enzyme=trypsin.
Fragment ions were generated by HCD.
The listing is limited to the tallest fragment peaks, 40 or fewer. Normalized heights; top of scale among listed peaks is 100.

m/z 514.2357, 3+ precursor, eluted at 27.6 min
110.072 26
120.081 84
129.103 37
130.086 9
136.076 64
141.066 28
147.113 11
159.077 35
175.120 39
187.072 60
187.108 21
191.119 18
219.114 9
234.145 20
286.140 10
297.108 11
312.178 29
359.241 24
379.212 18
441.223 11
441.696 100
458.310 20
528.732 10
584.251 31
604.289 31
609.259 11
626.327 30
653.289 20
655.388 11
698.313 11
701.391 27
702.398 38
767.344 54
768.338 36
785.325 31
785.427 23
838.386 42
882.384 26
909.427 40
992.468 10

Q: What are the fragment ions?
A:
136.08: Y immonium
187.07: b2
767.34: y5
838.39: y6
909.43: y7
175.12: y1
159.08: a2
584.25: y9-17^2
604.29: y4
312.18: y2
110.07: H immonium
441.22: y3
286.14: b3
528.73: y8^2

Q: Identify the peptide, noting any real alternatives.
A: GEVAQM[+15.9949]AAYYEHR
Conf.: 99%
Could also be: none found

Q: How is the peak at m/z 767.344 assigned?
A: That peak, m/z 767.344, is y5: the last 5 residues (YYEHR), charge 1+.

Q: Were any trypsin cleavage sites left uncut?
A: No site was missed.

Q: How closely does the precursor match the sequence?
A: A theoretical m/z of 514.2332 puts the error at +5.0 ppm.